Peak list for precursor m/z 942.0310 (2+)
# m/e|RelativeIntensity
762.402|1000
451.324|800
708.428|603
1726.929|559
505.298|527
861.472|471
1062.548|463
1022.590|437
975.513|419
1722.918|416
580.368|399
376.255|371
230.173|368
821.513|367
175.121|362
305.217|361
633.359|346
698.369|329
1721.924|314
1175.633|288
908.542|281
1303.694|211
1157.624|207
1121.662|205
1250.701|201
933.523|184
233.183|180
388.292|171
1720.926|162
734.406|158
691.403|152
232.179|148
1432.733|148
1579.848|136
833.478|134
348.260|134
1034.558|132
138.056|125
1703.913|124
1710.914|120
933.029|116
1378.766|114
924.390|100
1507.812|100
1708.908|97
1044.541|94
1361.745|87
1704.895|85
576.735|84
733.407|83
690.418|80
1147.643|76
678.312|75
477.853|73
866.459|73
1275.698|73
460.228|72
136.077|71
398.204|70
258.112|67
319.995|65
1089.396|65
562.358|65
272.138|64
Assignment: (+304.21)-AEQEVNSLQEK(+304.21) [99%]
Chemical formula: C68[13C]14H137N17[15N]4O28; Theoretical neutral mass: 1882.0293 Da; Precursor mass error: +9.6 ppm; Share of listed intensity explained: 68%; Cleavages seen: 10 of 10; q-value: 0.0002; Taxon: Mus musculus; Order not shown by the fragments: none
Fragment assignments: b4 at 762.40, y1 at 451.32, y3 at 708.43, b2 at 505.30, b5 at 861.47, b7 at 1062.55, y6 at 1022.59, b6 at 975.51, y2 at 580.37, b1 at 376.26, y4 at 821.51, intact tag at 305.22, b3 at 633.36, b8 at 1175.63, y5 at 908.54, b9 at 1303.69, b8-18 at 1157.62, y7 at 1121.66, y8 at 1250.70, precursor-17(2+) at 933.52, a4 at 734.41, y3-17 at 691.40, b10 at 1432.73, a5 at 833.48, a1 at 348.26, a7 at 1034.56, precursor-18(2+) at 933.03, y9 at 1378.77, y10 at 1507.81, b7-18 at 1044.54, y9-17 at 1361.75, y3-18 at 690.42, a8 at 1147.64, a9 at 1275.70, int. EQ at 258.11, y2-18 at 562.36

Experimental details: The origin of the sample is Mus musculus. Sample details: run type: fraction series; material: neocortex; fraction: basic pH fraction 42. Digestion was done with trypsin. Instrument = Orbitrap Exploris 480; fragmentation = HCD.